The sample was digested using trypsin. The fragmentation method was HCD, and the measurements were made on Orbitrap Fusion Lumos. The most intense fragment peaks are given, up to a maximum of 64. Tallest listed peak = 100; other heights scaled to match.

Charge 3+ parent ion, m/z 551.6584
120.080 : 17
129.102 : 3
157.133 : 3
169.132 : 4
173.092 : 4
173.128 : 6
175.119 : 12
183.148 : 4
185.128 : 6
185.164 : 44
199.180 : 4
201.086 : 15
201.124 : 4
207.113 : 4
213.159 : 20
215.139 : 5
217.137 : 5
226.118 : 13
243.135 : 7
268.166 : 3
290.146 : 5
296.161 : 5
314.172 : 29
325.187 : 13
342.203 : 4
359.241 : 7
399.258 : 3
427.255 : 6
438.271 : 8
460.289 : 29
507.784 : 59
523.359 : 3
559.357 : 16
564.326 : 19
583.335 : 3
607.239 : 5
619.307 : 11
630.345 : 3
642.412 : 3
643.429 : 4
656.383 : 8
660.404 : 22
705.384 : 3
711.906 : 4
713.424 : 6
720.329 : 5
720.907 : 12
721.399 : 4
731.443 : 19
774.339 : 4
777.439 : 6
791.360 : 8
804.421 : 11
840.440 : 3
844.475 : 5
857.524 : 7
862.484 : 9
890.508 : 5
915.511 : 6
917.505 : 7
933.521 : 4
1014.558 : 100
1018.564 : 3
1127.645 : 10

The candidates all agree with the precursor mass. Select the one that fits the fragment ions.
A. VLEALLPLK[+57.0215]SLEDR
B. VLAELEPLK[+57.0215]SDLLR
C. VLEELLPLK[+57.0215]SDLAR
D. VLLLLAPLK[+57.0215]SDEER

Choice A, VLEALLPLK[+57.0215]SLEDR. The b and y ions that match come to 14 for A, 6 for B, 7 for C and 4 for D.

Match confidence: strong
Assignments: 175.12 (y1 +R); 290.15 (y2 +D); 619.31 (y5 +SLE); 804.42 (y6 +K[+57.0215]); 917.51 (y7 +L); 1014.56 (y8 +P); 507.78 (y8²⁺); 1127.65 (y9 +L); 564.33 (y9²⁺); 656.38 (y11²⁺ +AL); 720.91 (y12²⁺ +E); 777.44 (y13²⁺ +L); 213.16 (b2 +VL); 342.20 (b3 +E); 711.91 (y12-H2O²⁺); 185.16 (a2); 157.13 (int. AL-CO); 173.09 (int. EA-CO); 173.13 (int. SL-CO); 185.13 (int. AL); 201.09 (int. EA); 201.12 (int. SL); 215.14 (int. LE-CO); 243.14 (int. LE); 296.16 (int. LEA-H2O); 314.17 (int. LEA); 427.26 (int. LEAL)